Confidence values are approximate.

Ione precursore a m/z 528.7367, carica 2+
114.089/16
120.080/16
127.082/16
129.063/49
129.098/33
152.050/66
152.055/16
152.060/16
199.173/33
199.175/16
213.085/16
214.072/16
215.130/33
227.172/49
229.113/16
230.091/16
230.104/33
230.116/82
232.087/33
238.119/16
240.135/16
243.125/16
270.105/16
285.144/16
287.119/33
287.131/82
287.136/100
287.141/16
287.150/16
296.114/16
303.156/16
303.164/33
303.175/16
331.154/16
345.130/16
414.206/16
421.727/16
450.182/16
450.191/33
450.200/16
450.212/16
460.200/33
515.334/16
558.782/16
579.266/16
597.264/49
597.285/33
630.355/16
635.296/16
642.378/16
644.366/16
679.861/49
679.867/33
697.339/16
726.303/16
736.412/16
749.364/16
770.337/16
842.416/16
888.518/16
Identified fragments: y2 +PN at 230.116, y3 +G at 287.136, y4 +Y at 450.200, y5 +F at 597.264, y6 +E at 726.303, b5 at 460.200, b7 +FY at 770.337, y2-NH3 at 213.085, y3-NH3 at 270.105, immonium F at 120.080
Ranked matches: {"SSGVEFYGPN": 0.99}
PTMs: none
Chemical formula: C47H65N11O17
Theoretical neutral mass: 1055.4560 Da
Bonds covered: 5 of 9
Precursor neutral mass: 1055.459 Da
Peptide ends: one end was not made by the enzyme

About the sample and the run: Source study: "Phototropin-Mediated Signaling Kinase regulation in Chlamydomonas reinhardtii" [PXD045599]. Source organism: Chlamydomonas reinhardtii. The digestion used trypsin. The mass spectrometer used for acquisition was TripleTOF 5600.